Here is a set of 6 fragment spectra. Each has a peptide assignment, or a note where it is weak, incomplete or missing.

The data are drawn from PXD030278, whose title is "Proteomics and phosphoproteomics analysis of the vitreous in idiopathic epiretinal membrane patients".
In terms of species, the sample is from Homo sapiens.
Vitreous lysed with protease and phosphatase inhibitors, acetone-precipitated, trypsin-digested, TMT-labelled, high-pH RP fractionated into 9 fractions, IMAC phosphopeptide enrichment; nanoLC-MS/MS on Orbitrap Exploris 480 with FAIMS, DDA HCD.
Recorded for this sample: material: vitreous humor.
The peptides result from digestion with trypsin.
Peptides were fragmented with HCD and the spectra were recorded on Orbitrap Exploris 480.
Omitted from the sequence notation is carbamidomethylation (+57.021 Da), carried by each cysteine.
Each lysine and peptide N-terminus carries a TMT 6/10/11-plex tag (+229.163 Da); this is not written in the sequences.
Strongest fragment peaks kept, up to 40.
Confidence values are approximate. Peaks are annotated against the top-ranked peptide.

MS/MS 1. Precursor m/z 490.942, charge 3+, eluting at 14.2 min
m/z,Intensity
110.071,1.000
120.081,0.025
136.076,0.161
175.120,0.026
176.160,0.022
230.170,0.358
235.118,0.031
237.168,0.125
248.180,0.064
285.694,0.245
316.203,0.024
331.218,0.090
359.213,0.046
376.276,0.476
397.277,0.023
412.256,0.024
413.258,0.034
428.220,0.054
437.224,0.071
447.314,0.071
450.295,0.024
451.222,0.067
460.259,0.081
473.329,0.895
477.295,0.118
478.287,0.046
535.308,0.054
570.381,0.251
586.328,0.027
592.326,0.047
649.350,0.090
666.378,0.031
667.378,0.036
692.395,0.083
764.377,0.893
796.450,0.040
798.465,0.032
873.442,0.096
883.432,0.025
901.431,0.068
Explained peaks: 376.28: y1; 473.33: y2; 237.17: y2^2; 570.38: y3; 285.69: y3^2; 331.22: b1; 478.29: b2; 535.31: b3; 592.33: b4; 649.35: b5; 764.38: b6; 901.43: b7; 451.22: b7^2; 883.43: b7-H2O; 450.30: a2; 873.44: a7; 235.12: HP internal; 110.07: imm H; 120.08: imm F; 230.17: cleaved tag
Putative IDs:
  TFGGGDHPPK	confident, 99%
Calculated monoisotopic mass: 1469.8033 Da; Residues the ladder does not order: none

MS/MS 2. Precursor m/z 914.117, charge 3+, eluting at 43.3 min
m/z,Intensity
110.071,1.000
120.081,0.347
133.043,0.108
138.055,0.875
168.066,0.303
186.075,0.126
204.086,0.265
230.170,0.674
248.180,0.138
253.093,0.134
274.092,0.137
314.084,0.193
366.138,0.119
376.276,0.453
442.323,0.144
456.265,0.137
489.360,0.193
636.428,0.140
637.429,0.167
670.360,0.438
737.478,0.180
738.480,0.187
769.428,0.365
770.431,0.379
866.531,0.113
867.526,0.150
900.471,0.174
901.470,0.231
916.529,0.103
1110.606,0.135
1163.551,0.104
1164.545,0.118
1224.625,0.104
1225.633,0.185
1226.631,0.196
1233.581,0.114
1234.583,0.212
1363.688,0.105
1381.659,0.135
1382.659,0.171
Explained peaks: 376.28: y1; 489.36: y2; 636.43: y3; 737.48: y4; 1224.63: y8; 456.27: b2; 670.36: b4; 769.43: b5; 900.47: b6; 110.07: imm H; 120.08: imm F; 133.04: imm C(cam); 230.17: cleaved tag
Putative IDs:
  PEVDVMCTAFHDNEETFLK	confident, 99%
Calculated monoisotopic mass: 2739.3290 Da; Residues the ladder does not order: P1-E2, V3-D4, C7-H11, D12-E15

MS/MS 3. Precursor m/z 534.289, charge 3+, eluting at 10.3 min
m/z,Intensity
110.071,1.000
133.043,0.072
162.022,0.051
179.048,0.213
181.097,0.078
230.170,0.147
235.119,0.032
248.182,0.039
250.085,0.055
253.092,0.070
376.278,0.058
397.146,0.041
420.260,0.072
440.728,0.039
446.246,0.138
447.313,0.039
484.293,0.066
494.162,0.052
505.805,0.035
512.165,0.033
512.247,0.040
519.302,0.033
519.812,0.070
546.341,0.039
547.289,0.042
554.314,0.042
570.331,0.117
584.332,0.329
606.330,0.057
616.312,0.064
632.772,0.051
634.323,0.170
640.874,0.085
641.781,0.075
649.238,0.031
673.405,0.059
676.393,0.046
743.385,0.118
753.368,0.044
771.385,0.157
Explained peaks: 179.05: y1; 250.09: y2; 420.26: b3^2; 484.29: b4^2; 519.81: b5^2; 584.33: b6^2; 640.87: b7^2; 676.39: b8^2; 110.07: imm H; 133.04: imm C(cam); 230.17: cleaved tag
Putative IDs:
  HKN[Deamidated]QAEIAAC	probable, 90%
  HKNQ[Deamidated]AEIAAC	unlikely, 5%
The site of the modification is ambiguous.
Calculated monoisotopic mass: 1599.8445 Da; Residues the ladder does not order: H1-N3

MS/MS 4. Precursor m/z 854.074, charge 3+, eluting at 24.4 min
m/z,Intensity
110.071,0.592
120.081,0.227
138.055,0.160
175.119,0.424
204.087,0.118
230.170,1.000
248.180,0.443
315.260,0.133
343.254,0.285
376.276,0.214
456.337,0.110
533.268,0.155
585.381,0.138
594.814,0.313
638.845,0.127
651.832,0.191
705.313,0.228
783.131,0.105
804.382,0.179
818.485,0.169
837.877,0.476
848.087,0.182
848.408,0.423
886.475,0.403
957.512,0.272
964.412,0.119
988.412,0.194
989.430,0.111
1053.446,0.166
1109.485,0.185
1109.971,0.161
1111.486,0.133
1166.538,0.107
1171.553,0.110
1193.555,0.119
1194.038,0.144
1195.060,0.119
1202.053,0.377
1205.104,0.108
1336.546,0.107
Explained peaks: -
Putative IDs: no peptide assigned

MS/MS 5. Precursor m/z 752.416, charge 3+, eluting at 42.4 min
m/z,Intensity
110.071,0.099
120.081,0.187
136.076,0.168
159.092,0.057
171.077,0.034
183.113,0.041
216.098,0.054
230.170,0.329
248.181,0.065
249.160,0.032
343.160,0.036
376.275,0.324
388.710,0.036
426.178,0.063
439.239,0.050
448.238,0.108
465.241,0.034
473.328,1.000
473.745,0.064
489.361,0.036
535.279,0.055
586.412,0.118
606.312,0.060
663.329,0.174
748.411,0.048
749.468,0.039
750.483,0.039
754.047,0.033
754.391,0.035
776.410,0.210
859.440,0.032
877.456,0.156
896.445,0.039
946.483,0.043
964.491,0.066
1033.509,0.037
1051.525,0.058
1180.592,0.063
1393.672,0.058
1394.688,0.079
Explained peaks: 376.28: y1; 473.33: y2; 586.41: y3; 749.47: y4; 448.24: b1; 606.31: b3; 663.33: b4; 776.41: b5; 877.46: b6; 964.49: b7; 1051.53: b8; 1393.67: b11; 859.44: b6-H2O; 946.48: b7-H2O; 1033.51: b8-H2O; 216.10: SQ internal; 343.16: QVD internal; 136.08: imm Y; 159.09: imm W; 230.17: cleaved tag
Putative IDs:
  W[Dioxidation]SAGLTSSQVDLYIPK	probable, 90%
Calculated monoisotopic mass: 2254.2251 Da; Residues the ladder does not order: S2-A3, Q9-D11

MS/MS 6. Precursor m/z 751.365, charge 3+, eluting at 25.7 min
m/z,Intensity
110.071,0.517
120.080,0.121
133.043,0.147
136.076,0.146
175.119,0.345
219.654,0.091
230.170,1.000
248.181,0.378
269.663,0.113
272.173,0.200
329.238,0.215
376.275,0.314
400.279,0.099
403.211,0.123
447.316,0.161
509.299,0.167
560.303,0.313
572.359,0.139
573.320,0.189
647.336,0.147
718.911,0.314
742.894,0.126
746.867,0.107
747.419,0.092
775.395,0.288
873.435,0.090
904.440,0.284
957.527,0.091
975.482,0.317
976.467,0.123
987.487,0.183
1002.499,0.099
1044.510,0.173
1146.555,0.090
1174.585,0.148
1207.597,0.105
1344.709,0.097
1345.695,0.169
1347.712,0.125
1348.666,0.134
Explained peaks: 175.12: y1; 272.17: y2; 403.21: y3; 573.32: y5; 400.28: b2; 560.30: b3; 647.34: b4; 775.40: b5; 904.44: b6; 975.48: b7; 133.04: imm C(cam); 230.17: cleaved tag
Putative IDs:
  AVCSQEAMTGPCRAVMPR via the M+2 peak	confident, 99%
Calculated monoisotopic mass: 2249.0740 Da; Residues the ladder does not order: A1-V2, M8-R13, A14-V15